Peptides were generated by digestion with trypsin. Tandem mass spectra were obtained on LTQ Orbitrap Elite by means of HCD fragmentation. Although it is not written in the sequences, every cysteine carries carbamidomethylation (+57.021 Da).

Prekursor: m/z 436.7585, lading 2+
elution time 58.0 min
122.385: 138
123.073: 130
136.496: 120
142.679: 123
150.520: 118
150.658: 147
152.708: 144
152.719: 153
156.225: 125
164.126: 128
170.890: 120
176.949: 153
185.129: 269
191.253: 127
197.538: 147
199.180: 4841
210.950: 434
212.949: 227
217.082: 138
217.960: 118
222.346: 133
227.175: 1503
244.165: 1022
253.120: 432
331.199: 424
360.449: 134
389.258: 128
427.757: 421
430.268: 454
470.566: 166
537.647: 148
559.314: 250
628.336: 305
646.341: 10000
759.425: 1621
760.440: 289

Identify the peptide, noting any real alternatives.
LISEVSPK (0.99)

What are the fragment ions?
* 646.341 = y(6)
* 199.180 = a(2)
* 759.425 = y(7)
* 227.175 = b(2)
* 244.165 = y(2)
* 430.268 = y(4)
* 331.199 = y(3)
* 427.757 = precursor-H2O++
* 628.336 = y(6)-H2O
* 559.314 = y(5)
* 217.082 = int(SE)

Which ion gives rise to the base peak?
That peak, m/z 646.341, is y(6): the last 6 residues (SEVSPK), charge 1+.

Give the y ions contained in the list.
y2, y3, y4, y5, y6 and y7.

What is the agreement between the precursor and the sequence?
Theory gives m/z 436.7580; the error is then +1.1 ppm.

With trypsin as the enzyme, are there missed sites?
It has none.